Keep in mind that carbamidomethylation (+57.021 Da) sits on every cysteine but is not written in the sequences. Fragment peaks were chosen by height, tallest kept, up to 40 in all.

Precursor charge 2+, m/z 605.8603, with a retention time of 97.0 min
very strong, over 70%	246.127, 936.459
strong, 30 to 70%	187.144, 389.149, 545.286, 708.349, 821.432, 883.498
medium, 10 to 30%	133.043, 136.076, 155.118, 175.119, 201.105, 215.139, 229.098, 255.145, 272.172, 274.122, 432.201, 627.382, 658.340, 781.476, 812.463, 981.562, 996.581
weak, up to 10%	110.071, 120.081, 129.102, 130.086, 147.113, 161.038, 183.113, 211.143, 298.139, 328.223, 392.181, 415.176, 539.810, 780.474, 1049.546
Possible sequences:
* TLLAGQPELLR - firm
Mods: none
Chemical formula: C54H95N15O16
Error: -1.7 ppm
Matched intensity: 23%
Bond coverage: 5 of 10
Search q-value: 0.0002
Source protein: Protein HGH1 homolog (Hgh1, Q8C3I8)
Organism: Mus musculus
Residues the ladder does not order: T1-L2, G5-Q6, P7-L10
Annotation:
175.119 → y1
187.144 → a2
215.139 → b2
328.223 → b3
627.382 → y5
812.463 → y7
883.498 → y8
996.581 → y9
Probably mixed in: CLDLYLCPR [z=2] - y2 272.172, b2 274.122, b3 389.149, y3 432.201, y4 545.286, y5 708.349, y6 821.432, y7 936.459, y8 1049.546

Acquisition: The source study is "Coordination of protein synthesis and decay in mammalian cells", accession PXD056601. The sample was taken from Mus musculus. The study asks how changes in global protein synthesis rates alter protein degradation and dilution rates in mammalian cells. It combines live-cell imaging and modelling with label-free proteomics of mouse fibroblasts (NIH/3T3) and mouse embryonic stem cells (CGR8) treated with cycloheximide or DMSO vehicle. The digesting enzyme was trypsin. Note that the data were acquired on Orbitrap Exploris 480 with HCD fragmentation.